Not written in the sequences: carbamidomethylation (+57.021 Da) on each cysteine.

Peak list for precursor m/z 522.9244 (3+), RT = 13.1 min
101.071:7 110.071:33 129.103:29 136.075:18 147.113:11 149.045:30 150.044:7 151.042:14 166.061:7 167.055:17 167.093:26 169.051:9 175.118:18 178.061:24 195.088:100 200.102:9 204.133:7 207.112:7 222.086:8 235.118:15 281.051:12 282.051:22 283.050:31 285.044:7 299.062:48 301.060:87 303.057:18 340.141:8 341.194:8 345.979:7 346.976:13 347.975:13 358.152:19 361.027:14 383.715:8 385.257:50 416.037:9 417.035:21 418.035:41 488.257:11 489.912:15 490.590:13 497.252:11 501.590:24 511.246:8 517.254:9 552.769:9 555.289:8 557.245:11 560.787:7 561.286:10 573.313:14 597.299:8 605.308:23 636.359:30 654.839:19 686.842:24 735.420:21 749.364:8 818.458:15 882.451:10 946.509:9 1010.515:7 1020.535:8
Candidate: GHYAQQM[Oxidation]VNHPLR (confidence 0.99)
Modified residues: oxidation on M7
Chemical formula: C67H103N23O19S
Theoretical neutral mass: 1565.7521 Da
Mass error: -0.5 ppm
Explained intensity: 43%
Bonds covered: 8 of 12
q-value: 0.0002
Ion assignments: 101.071 imm. Q; 110.071 imm. H; 136.075 imm. Y; 167.093 a2; 175.118 y1; 195.088 b2; 340.141 b3-H2O; 358.152 b3; 385.257 y3; 497.252 y8-NH3²⁺; 501.590 precursor-CH4SO³⁺; 517.254 precursor-NH3³⁺; 557.245 b5; 561.286 y9-NH3²⁺; 573.313 y10-CH4SO²⁺; 605.308 y10²⁺; 636.359 y5; 654.839 y11-CH4SO²⁺; 686.842 y11²⁺; 735.420 y6; 818.458 y7-CH4SO; 882.451 y7; 1010.515 y8

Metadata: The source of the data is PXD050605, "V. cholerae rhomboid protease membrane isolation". The sample originates from Vibrio cholerae O1 biovar El Tor str. N16961. Digested with trypsin. Instrument for these spectra: Orbitrap Fusion Lumos.